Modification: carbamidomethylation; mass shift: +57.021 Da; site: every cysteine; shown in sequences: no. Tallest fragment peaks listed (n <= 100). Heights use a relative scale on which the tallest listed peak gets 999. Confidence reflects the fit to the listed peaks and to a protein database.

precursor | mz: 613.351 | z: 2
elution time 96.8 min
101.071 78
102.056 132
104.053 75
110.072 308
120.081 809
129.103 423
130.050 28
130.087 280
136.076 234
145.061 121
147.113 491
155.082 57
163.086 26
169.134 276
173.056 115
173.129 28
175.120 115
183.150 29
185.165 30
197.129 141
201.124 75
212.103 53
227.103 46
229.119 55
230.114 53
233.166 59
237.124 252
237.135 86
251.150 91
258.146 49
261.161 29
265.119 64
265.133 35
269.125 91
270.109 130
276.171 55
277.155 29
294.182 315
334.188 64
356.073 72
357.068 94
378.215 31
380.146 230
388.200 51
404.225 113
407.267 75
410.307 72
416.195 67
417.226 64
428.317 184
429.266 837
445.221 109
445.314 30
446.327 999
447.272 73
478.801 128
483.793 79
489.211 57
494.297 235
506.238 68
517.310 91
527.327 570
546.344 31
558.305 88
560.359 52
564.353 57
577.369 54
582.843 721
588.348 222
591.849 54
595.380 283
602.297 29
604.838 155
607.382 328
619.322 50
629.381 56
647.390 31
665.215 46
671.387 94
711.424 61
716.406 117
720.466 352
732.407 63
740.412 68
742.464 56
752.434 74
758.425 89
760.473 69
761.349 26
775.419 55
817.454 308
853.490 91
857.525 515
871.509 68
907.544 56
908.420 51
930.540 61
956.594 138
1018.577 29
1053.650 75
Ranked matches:
1. [+43.0058]-EPVHLLSLFK, high, 99%
PTMs: carbamylation on the N-terminus
Chemical formula: C58H92N14O15
Calculated monoisotopic mass: 1224.6867 Da
Share of listed intensity explained: 54%
Order not shown by the fragments: none
Peak assignments: 429.266 [y7^2+], 120.081 [Imm-F], 527.327 [y9^2+], 857.525 [y7], 147.113 [y1], 129.103 [y1-H2O], 720.466 [y6], 607.382 [y5], 294.182 [y2], 110.072 [Imm-H], 130.087 [y1-NH3], 169.134 [PV-CO internal], 494.297 [y4], 604.838 [precursor-NH3^2+], 197.129 [PV internal], 956.594 [y8], 102.056 [Imm-E], 270.109 [b2], 478.801 [y8^2+], 145.061 [a1], 173.056 [b1], 251.150 [HL internal], 237.135 [VH internal], 1053.650 [y9], 407.267 [y3], 201.124 [LS internal], 447.272 [PVHL internal], 506.238 [b4], 334.188 [PVH internal], 732.407 [b6], 233.166 [LF-CO internal], 276.171 [y2-H2O], 560.359 [PVHLL internal], 619.322 [b5], 647.390 [PVHLLS internal], 277.155 [y2-NH3], 261.161 [LF internal], 173.129 [LS-CO internal]

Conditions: Taxon: Homo sapiens. Experimental condition: material: kidney tissue; method: LC-MS/MS, Q Exactive HF. The digest was prepared with trypsin. Precursor fragmentation: HCD.